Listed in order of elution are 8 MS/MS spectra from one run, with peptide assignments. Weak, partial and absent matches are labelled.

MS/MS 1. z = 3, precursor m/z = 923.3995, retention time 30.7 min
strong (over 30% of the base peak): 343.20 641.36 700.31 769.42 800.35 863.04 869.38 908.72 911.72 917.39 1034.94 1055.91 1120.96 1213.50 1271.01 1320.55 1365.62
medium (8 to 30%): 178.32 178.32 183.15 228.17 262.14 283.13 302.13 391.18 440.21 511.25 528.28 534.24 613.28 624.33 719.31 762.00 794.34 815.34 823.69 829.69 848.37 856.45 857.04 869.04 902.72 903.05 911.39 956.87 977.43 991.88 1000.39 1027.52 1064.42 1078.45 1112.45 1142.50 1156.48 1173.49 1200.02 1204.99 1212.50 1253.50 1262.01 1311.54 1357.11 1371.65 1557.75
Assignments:
  283.13 y2 +TY
  613.28 y5 +KDS
  700.31 y6 +S
  815.34 y7 +D
  1173.49 y10 +TEQ
  956.87 y17++
  1000.39 y18++ +S
  1064.42 y19++ +Q
  1120.96 y20++ +L
  1156.48 y21++ +A
  1213.50 y22++ +N
  1271.01 y23++ +D
  1320.55 y24++ +V
  228.17 b2 +KV
  343.20 b3 +D
  528.28 b5 +NA
  641.36 b6 +L
  769.42 b7 +Q
  856.45 b8 +S
  1027.52 b10 +GN
  977.43 b18++
  1034.94 b19++ +D
  1078.45 b20++ +S
  1142.50 b21++ +K
  1200.02 b22++ +D
  1055.91 y19-NH3++
  1112.45 y20-NH3++
  1204.99 y22-NH3++
  1262.01 y23-H2O++
  1311.54 y24-H2O++
  440.21 b4-NH3
  511.25 b5-NH3
  624.33 b6-NH3
  917.39 parent-H2O+++
Interpretation: KVDNALQSGNSQESVTEQDSKDSTY with a calcium ion in place of two protons (+37.947 Da); the site is not settled, probability 90%

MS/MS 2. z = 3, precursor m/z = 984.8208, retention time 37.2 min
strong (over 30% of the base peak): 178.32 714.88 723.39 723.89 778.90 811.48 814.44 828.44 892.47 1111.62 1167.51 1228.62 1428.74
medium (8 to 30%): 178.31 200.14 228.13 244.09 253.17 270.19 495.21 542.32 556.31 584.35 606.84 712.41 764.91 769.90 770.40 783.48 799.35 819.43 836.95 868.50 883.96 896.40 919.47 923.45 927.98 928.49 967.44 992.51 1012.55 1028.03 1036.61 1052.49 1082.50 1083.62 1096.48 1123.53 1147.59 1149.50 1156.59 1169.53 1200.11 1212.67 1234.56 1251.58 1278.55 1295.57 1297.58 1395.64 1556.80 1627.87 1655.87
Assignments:
  1169.53 y11
  1297.58 y12 +Q
  270.19 b2 +LR
  584.35 b5 +EGK
  712.41 b6 +Q
  811.48 b7 +V
  868.50 b8 +G
  1012.55 b10 +SG
  1111.62 b11 +V
  556.31 b11++
  1212.67 b12 +T
  606.84 b12++
  1428.74 b14 +TD
  714.88 b14++
  1556.80 b15 +Q
  778.90 b15++
  1655.87 b16 +V
  828.44 b16++
  892.47 b17++ +Q
  927.98 b18++ +A
  992.51 b19++ +E
  1028.03 b20++ +A
  1156.59 b22++ +KE
  1200.11 b23++ +S
  1228.62 b24++ +G
  253.17 b2-NH3
  769.90 b15-H2O++
  770.40 b15-NH3++
  819.43 b16-H2O++
  883.96 b17-NH3++
  919.47 b18-NH3++
  1147.59 b22-H2O++
  783.48 a7
  1083.62 a11
  1627.87 a16
  200.14 internal AK
  228.13 internal QV
  244.09 internal DQ
  928.49 b18++ isotope
Interpretation: LREGKQVGSGVTTDQVQAEAKESGP(ox)TTY, probability 70%

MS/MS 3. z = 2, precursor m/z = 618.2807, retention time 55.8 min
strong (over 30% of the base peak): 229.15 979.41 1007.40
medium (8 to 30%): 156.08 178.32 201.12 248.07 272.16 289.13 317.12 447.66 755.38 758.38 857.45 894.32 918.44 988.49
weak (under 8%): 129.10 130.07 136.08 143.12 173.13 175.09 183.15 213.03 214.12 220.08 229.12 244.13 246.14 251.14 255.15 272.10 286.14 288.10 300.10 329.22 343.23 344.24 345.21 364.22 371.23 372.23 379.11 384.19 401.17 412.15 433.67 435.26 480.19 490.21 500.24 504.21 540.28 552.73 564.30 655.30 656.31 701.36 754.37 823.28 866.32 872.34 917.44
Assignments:
  229.15 y2 +PL
  564.30 y5 +E(na)AL
  701.36 y6 +H
  758.38 y7 +G
  857.45 y8 +V
  988.49 y9 +M
  248.07 b2 +SC(cam)
  379.11 b3 +M
  823.28 b7
  412.15 b7++
  894.32 b8 +A
  447.66 b8++
  1007.40 b9 +L
  504.21 b9++
  552.73 b10++ +P
  220.08 a2
  866.32 a8
  979.41 a9
Interpretation: SC(cam)MVGHEALPL + a sodium ion in place of a proton (+21.982 Da) (site open), probability 90%

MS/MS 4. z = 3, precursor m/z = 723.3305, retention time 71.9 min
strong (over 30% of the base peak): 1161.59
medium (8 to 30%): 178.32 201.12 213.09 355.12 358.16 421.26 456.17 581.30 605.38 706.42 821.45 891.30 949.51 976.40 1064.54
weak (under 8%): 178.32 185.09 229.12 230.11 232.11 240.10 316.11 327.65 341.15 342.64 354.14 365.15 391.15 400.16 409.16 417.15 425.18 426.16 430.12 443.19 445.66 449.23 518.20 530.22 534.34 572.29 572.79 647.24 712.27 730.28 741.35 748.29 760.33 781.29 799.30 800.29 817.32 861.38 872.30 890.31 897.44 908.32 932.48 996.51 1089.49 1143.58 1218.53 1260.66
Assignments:
  421.26 y3 +RVF
  534.34 y4 +I
  605.38 y5 +A
  706.42 y6 +T
  821.45 y7 +D
  949.51 y8 +Q
  1064.54 y9 +D
  1161.59 y10 +P
  581.30 y10++
  1260.66 y11 +V
  443.19 b4
  530.22 b5 +S
  748.29 b7 +SM
  908.32 b8 +C(cam)
  932.48 y8-NH3
  1143.58 y10-H2O
  572.29 y10-H2O++
  572.79 y10-NH3++
  240.10 b2-NH3
  354.14 b3-H2O
  355.12 b3-NH3
  425.18 b4-H2O
  426.16 b4-NH3
  730.28 b7-H2O
  890.31 b8-H2O
  891.30 b8-NH3
  185.09 internal PD-CO
  213.09 internal PD
  341.15 internal PDQ
  456.17 internal PDQD
Interpretation: QQN(deam)ASSMC(cam)VPDQDTAIRVF, probability 40% or Q(deam)QNASSMC(cam)VPDQDTAIRVF, probability 35% or QQ(deam)NASSMC(cam)VPDQDTAIRVF, probability 25%

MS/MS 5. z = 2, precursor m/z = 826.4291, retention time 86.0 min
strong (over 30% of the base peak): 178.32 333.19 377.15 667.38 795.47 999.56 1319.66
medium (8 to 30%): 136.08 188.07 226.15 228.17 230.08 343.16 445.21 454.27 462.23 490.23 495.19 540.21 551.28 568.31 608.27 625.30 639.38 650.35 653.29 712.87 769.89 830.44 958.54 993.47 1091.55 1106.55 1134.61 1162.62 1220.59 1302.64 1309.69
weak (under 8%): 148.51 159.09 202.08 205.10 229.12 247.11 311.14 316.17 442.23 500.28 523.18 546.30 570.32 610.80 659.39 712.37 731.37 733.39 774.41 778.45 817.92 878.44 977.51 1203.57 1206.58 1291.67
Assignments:
  205.10 y1 +W
  333.19 y2 +K
  546.30 y4 +NV
  659.39 y5 +I
  774.41 y6 +D
  999.56 y8 +PK
  500.28 y8++
  1162.62 y9 +Y
  1309.69 y10 +F
  712.37 y11++ +N
  769.89 y12++ +N(deam)
  229.12 b2 +LN(deam)
  343.16 b3 +N
  490.23 b4 +F
  653.29 b5 +Y
  878.44 b7 +PK
  993.47 b8 +D
  1106.55 b9 +I
  1220.59 b10 +N
  610.80 b10++
  1319.66 b11 +V
  316.17 y2-NH3
  1203.57 b10-NH3
  1302.64 b11-NH3
  462.23 a4
  625.30 a5
  1291.67 a11
  817.92 parent-NH3++
  202.08 internal N(deam)N-CO
  226.15 internal PK
  228.17 internal VK
  230.08 internal N(deam)N
  311.14 internal FY
  377.15 internal N(deam)NF
  442.23 internal DINV
  454.27 internal PKDI
  540.21 internal N(deam)NFY
  568.31 internal PKDIN
  667.38 internal PKDINV
  136.08 Imm-Y
  159.09 Imm-W
  712.87 y11++ isotope
Interpretation: LN(deam)NFYPKDINVKW, probability 98%
Chemical formula: C79H114N18O21
Share of listed intensity explained: 74%
Bonds covered: 11 of 12

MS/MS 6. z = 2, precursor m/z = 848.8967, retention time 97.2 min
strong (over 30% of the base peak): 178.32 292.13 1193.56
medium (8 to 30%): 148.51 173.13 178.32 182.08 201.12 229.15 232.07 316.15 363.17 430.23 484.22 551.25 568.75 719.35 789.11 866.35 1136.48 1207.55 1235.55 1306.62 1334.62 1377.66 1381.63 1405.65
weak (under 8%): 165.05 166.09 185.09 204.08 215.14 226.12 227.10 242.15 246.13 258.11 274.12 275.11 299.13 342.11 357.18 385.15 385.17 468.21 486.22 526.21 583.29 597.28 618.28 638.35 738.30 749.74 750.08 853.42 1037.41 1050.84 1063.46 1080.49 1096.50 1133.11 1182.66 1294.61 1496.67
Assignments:
  292.13 y2 +C(cam)L
  363.17 y3 +A
  1096.50 y10
  1193.56 y11 +P
  1294.61 y12 +T
  1381.63 y13 +S
  1496.67 y14 +D
  201.12 b2 +SL
  316.15 b3 +D
  866.35 b8
  1037.41 b10 +GN
  1136.48 b11 +V
  1235.55 b12 +V
  1334.62 b13 +V
  1405.65 b14 +A
  274.12 y2-H2O
  385.17 b4-H2O
  486.22 b5-H2O
  173.13 a2
  1207.55 a12
  1306.62 a13
  1377.66 a14
  204.08 internal AC(cam)-CO
  226.12 internal PQ
  232.07 internal AC(cam)
Interpretation: SLDSTPQDGNVVVAC(cam)L plus a sodium ion in place of a proton (+21.982 Da), site not determined, probability 90%

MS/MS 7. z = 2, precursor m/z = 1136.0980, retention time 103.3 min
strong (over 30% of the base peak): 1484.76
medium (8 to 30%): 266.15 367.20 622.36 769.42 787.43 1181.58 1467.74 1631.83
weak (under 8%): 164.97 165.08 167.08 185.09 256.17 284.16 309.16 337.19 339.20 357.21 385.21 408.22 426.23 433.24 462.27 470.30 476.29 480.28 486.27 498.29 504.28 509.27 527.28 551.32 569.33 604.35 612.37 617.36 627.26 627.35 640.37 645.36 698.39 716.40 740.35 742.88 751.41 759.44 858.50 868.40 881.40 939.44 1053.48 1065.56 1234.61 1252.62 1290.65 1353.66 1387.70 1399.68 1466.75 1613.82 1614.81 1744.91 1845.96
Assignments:
  617.36 y6
  858.50 y8 +LQ
  1290.65 y12
  1387.70 y13 +P
  1484.76 y14 +P
  742.88 y14++
  1631.83 y15 +F
  1744.91 y16 +L
  1845.96 y17 +T
  426.23 b5
  527.28 b6 +T
  640.37 b7 +L
  787.43 b8 +F
  1466.75 y14-H2O
  1467.74 y14-NH3
  1613.82 y15-H2O
  1614.81 y15-NH3
  309.16 b4-H2O
  408.22 b5-H2O
  509.27 b6-H2O
  622.36 b7-H2O
  769.42 b8-H2O
  612.37 a7
  759.44 a8
  167.08 internal PS-H2O
  185.09 internal PS
  266.15 internal PSV-H2O
  284.16 internal PSV
  385.21 internal PSVT
  498.29 internal PSVTL
  627.26 internal PPSSEE
  645.36 internal PSVTLF
Interpretation: AAPSVTLFPPSSEELQANKATL, probability 90%
Chemical formula: C101H163N25O34
Share of listed intensity explained: 70%
Bonds covered: 8 of 21

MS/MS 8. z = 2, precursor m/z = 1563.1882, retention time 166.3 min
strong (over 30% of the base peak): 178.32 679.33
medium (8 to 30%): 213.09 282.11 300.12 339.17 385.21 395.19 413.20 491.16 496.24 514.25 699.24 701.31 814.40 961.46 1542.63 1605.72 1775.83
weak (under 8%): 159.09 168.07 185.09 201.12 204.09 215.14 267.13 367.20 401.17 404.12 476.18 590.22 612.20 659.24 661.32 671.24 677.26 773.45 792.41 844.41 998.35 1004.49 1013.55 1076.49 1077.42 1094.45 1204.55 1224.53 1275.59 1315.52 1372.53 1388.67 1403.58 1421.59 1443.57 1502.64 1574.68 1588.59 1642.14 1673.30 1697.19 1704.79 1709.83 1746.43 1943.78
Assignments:
  267.13 y2 +TF
  701.31 y6
  814.40 y7 +L
  961.46 y8 +F
  1076.49 y9 +D
  1204.55 y10 +Q
  1275.59 y11 +A
  1388.67 y12 +L
  1605.72 y14 +GC(cam)
  1704.79 y15 +V
  1775.83 y16 +A
  476.18 b4
  590.22 b5 +N
  677.26 b6 +S
  1077.42 b10
  1421.59 b14
  659.24 b6-H2O
  1403.58 b14-H2O
  1502.64 b15-H2O
  282.11 internal PSD-H2O
  300.12 internal PSD
  401.17 internal PSDT
  404.12 internal C(cam)EN
  491.16 internal SC(cam)EN
Interpretation: VSC(cam)ENSPSDTSSVAVGC(cam)LAQDFLPDSITF and a sodium ion in place of a proton (+21.982 Da), position not fixed by the fragments, probability 90%

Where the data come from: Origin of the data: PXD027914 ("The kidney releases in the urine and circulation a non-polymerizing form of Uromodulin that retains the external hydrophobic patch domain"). The sample was obtained from Homo sapiens. Sample details: method: Orbitrap Fusion Lumos, chymotrypsin digest, EThcD. Digestion: chymotrypsin. Ions fragmented via HCD.